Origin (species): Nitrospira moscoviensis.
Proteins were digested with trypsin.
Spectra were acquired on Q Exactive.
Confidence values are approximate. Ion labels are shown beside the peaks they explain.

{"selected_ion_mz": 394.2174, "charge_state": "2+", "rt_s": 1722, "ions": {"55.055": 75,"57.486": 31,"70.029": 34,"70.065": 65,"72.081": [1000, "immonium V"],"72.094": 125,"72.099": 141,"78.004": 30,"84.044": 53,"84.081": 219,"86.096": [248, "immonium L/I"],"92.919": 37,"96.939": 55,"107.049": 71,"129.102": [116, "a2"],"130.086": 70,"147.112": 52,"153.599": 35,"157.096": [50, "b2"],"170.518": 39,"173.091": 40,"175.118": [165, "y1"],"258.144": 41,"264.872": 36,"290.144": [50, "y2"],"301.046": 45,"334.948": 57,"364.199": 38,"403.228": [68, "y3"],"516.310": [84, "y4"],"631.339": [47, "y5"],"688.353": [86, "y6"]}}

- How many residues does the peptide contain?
  The peptide is 7 residues long.

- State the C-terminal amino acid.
  Arginine (R).

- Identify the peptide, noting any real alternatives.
  VGDILDR
How sure: near certain

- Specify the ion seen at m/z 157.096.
  You are looking at b2 at m/z 157.096, which corresponds to the first 2 residues (VG), charge 1+.